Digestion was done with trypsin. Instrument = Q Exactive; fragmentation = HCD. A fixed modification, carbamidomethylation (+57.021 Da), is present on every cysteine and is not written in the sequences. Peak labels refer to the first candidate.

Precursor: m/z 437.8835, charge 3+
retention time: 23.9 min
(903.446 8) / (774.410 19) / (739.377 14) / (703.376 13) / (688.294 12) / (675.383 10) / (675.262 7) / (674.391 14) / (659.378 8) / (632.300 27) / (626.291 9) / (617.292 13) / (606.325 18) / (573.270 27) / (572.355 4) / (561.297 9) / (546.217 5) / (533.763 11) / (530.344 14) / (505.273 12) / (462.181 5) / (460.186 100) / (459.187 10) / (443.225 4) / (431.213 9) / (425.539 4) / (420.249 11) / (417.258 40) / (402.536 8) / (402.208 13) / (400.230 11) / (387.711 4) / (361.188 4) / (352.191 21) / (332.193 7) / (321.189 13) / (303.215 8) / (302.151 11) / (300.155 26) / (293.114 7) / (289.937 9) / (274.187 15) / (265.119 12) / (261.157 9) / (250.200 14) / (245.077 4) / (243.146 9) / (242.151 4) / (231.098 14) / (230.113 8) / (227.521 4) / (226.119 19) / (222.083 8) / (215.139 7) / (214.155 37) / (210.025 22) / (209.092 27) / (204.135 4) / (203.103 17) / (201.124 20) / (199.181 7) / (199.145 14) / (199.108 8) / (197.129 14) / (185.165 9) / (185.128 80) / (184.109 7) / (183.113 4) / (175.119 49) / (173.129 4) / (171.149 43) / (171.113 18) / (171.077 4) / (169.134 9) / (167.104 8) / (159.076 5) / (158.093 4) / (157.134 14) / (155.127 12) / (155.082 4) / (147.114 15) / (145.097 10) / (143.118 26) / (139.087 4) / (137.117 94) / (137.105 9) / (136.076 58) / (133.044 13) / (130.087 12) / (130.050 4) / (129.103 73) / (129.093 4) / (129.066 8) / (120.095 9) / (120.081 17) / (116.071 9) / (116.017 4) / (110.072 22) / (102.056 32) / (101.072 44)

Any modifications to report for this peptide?
Yes, specifically a heavy SILAC label on K2 and a heavy SILAC label on R11.

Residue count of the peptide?
It has 11 residues.

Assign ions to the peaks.
m/z 185.128: y1 +R(+10)
m/z 300.155: y2 +D
m/z 460.186: y3 +C
m/z 573.270: y4 +L
m/z 688.294: y5 +D
m/z 250.200: b2 +LK(+8)
m/z 739.377: b7
m/z 222.083: y3-NH3^2
m/z 361.188: b7-H2O^2
m/z 102.056: Imm-E
m/z 133.044: Imm-C(cam)

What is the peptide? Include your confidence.
LK(+8)TEGSDLCDR(+10)
Estimated confidence: 0.99

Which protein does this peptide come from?
Dolichyl-diphosphooligosaccharide--protein glycosyltransferase subunit 1 (RPN1, P04843, Homo sapiens), residues 537 to 547.

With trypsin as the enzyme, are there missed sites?
No site was missed.

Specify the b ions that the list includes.
b2 and b7.

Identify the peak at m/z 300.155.
Ion: y2. m/z: 300.155. Corresponds to the last 2 residues (DR), charge 1+.